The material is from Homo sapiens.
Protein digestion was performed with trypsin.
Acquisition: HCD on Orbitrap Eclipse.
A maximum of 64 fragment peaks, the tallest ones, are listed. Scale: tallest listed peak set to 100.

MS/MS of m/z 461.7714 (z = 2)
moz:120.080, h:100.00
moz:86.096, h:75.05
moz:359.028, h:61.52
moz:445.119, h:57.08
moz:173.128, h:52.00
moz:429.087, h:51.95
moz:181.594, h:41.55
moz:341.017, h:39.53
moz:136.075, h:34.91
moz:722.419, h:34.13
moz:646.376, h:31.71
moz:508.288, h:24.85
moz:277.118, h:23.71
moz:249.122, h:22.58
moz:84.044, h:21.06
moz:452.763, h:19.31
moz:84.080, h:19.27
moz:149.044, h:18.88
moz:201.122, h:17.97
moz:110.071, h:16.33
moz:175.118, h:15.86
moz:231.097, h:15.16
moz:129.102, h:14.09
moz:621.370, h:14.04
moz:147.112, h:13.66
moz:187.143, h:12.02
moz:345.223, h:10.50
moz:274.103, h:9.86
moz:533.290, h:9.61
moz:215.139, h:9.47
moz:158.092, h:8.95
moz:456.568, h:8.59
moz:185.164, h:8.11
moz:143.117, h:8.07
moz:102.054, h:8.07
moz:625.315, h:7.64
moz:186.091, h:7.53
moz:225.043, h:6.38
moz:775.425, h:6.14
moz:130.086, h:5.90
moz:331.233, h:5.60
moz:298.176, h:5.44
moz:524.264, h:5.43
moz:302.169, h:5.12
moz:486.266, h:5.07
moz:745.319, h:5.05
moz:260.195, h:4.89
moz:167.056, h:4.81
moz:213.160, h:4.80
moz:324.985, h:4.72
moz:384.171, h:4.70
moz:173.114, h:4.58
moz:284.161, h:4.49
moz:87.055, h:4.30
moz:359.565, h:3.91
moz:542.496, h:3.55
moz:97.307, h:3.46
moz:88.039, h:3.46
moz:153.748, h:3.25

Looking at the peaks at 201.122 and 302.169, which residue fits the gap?
The step is 101.047; threonine (T) has residue mass 101.048 and matches it.

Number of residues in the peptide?
A total of 8 residues.

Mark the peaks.
y1 175.118; y3 345.223; y4 508.288; y5 621.370; y6 722.419; b2 201.122; b3 302.169; y1-NH3 158.092; b3-H2O 284.161; a2 173.128; prec-H2O 2+ 452.763; imm. L/I 86.096; imm. Y 136.075

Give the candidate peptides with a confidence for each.
SLTLYGLR
ID confidence: confident

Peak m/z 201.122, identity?
It is b2 at m/z 201.122: the first 2 residues (SL), charge 1+.

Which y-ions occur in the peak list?
y1, y3, y4, y5 and y6.